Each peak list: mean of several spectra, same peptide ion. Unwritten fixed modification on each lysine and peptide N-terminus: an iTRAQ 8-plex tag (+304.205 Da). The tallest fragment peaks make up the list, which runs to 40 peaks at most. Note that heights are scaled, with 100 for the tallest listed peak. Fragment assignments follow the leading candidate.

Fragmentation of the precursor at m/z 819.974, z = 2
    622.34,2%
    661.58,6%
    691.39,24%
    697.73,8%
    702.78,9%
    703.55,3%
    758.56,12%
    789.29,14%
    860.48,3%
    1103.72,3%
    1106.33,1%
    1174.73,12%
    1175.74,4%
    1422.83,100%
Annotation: y8 789.29; y9 860.48; b8 1103.72; b9 1174.73; b11 1422.83; b9 isotope 1175.74
Top candidate: TILFAVPGAFTPT
Probability: 0.90
Alternatives: none
Mods: only the fixed ones; Chemical formula: C72[13C]7H123N16[15N]O20; Calculated mass: 1637.9335 Da; Backbone bonds with an ion: 5 of 12; Species: Arabidopsis thaliana

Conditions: Sample origin: Arabidopsis thaliana. The peptide ions were fragmented by CID. Fragment masses are of low resolution, good to about 0.5 m/z.